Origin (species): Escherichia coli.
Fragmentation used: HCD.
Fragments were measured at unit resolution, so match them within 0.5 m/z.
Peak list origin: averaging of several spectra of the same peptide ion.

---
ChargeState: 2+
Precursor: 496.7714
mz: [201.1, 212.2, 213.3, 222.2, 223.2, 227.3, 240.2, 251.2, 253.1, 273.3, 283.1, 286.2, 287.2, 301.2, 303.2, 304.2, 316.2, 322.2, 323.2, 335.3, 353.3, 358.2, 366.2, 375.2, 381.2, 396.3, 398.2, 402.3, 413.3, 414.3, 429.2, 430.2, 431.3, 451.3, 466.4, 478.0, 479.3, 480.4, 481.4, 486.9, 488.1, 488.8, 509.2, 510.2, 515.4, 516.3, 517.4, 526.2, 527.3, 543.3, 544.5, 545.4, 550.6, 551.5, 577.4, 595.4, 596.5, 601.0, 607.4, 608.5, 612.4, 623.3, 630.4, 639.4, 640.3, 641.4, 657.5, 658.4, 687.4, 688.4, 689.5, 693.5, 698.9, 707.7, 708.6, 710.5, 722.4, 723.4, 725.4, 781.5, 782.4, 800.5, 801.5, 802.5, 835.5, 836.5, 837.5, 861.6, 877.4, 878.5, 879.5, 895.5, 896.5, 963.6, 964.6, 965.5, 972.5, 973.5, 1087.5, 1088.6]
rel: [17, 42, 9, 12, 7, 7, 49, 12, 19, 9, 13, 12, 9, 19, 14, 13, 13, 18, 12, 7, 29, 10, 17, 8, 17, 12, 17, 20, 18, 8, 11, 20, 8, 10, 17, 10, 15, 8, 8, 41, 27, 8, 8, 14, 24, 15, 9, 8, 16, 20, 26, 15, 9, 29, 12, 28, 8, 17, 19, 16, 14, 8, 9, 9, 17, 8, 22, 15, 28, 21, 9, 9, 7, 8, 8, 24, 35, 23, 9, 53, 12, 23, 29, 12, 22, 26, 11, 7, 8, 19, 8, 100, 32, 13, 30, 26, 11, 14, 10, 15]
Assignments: b2 = 212.2, b3 = 283.1, y3-H2O = 335.3, y3 = 353.3, b4-NH3 = 381.2, b4 = 398.2, y4 = 466.4, b5-H2O = 509.2, b5 = 527.3, y5-H2O = 577.4, y5 = 595.4, y5 M+1 = 596.5, b6-NH3 = 623.3, b6 = 640.3, b6 M+1 = 641.4, y6 = 710.5, y7 = 781.5, y7 M+1 = 782.4, y8-NH3 = 878.5, y8-NH3 M+1 = 879.5, y8 = 895.5, y8 M+1 = 896.5
Suggested sequence: PNADELL(+6)SK (confidence 99%)
Molecular formula: C36[13C]6H71N11O16
Theoretical neutral mass: 991.5282 Da
Intensity explained: 29%
Source protein: Glutamine--fructose-6-phosphate aminotransferase [isomerizing] (glmS, P17169)
Residues whose order the peaks leave open: L7-K9